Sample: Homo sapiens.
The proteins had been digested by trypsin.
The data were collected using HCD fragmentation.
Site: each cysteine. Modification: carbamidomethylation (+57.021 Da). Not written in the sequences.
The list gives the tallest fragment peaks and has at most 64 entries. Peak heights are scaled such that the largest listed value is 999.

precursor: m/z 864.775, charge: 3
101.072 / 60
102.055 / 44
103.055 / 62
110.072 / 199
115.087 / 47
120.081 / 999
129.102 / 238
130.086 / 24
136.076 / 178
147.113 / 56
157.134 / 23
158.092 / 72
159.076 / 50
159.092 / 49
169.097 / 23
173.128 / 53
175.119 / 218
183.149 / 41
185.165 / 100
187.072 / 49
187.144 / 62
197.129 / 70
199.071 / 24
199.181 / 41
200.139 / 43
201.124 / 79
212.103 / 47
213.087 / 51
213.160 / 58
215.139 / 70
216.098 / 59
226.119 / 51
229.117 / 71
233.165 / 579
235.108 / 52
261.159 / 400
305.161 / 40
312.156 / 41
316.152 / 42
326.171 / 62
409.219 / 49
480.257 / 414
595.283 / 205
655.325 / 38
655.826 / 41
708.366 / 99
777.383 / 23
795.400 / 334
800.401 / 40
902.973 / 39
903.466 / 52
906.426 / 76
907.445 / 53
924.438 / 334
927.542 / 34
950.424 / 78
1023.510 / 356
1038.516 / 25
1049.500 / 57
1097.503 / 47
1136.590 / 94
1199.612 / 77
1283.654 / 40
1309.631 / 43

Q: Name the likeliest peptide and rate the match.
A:
* FLVGFTNKGTEDFIVESLDASFR (very strong)

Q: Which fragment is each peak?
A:
- Imm-E, 102.055
- Imm-F, 120.081
- y1-NH3+, 158.092
- internal-GT, 159.076
- internal-SL-CO, 173.128
- y1+, 175.119
- internal-LV-CO, 185.165
- internal-DA, 187.072
- internal-SL, 201.124
- internal-LV, 213.160
- internal-TN, 216.098
- internal-VE, 229.117
- a2+, 233.165
- internal-SF, 235.108
- b2+, 261.159
- y2-NH3+, 305.161
- internal-VES, 316.152
- y3+, 409.219
- y4+, 480.257
- y5+, 595.283
- b12++, 655.325
- b12++ isotope, 655.826
- y6+, 708.366
- y7-H2O+, 777.383
- y7+, 795.400
- y8-H2O+, 906.426
- y16++, 907.445
- y8+, 924.438
- y9+, 1023.510
- y10+, 1136.590
- y11+, 1283.654
- b12+, 1309.631

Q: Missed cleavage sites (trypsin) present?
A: Total missed: 1 (after K8).